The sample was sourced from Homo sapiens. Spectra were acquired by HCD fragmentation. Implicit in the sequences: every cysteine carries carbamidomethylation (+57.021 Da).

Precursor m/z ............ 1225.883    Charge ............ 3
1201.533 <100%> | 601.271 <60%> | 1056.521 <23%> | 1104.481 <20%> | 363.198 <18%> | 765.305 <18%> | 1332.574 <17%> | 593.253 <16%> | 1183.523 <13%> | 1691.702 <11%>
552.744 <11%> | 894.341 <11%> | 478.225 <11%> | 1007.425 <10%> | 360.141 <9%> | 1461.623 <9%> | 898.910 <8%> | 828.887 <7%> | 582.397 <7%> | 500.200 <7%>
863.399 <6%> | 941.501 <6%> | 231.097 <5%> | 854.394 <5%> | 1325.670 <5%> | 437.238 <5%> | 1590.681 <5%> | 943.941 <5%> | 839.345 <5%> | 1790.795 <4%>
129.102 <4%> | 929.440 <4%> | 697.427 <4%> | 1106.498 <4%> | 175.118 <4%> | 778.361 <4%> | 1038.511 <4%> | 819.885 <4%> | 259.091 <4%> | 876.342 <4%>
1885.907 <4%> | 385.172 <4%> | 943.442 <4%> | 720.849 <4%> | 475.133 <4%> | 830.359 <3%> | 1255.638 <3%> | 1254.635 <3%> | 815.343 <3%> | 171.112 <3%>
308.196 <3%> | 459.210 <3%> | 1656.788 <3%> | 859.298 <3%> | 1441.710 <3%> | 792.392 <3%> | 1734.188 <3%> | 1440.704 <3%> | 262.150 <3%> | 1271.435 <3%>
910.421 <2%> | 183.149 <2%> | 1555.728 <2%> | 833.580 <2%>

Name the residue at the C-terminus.
Arginine, written R.

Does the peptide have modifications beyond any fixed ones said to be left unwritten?
No, nothing to report.

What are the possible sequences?
KLGLGIDEDDPTADDTSAAVTEEMPPLEGDDDTSR, confident, 99%

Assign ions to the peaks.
[(171.112, "LG internal"), (175.118, "y1"), (231.097, "TE internal"), (259.091, "EE internal"), (262.150, "y2"), (308.196, "PPL internal"), (360.141, "TEE internal"), (363.198, "y3"), (385.172, "DPTA internal"), (437.238, "PPLE internal"), (459.210, "VTEE internal"), (475.133, "DEDD internal"), (478.225, "y4"), (500.200, "PTADD internal"), (552.744, "y10^2"), (582.397, "b6"), (593.253, "y5"), (601.271, "y11^2"), (697.427, "b7"), (720.849, "b14^2"), (765.305, "y7"), (778.361, "b15^2"), (819.885, "b16-H2O^2"), (828.887, "b16^2"), (863.399, "b17-H2O^2"), (876.342, "y8-H2O"), (894.341, "y8"), (898.910, "b18-H2O^2"), (941.501, "b9"), (943.442, "b19^2"), (943.941, "b19^2 13C"), (1007.425, "y9"), (1038.511, "b10-H2O"), (1056.521, "b10"), (1104.481, "y10"), (1183.523, "y11-H2O"), (1201.533, "y11"), (1254.635, "b12"), (1255.638, "b12 13C"), (1325.670, "b13"), (1332.574, "y12"), (1440.704, "b14"), (1441.710, "b14 13C"), (1461.623, "y13"), (1555.728, "b15"), (1590.681, "y14"), (1656.788, "b16"), (1691.702, "y15"), (1790.795, "y16")]

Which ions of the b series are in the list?
b6, b7, b9, b10, b12, b13, b14, b15, b16 and b19.

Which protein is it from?
Heat shock protein HSP 90-alpha (HSP90AA1, P07900), residues 693 to 727.

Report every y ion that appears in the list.
y1, y2, y3, y4, y5, y7, y8, y9, y10, y11, y12, y13, y14, y15 and y16.

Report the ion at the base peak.
m/z 1201.533 is due to y11, that is, the last 11 residues (PPLEGDDDTSR), charge 1+.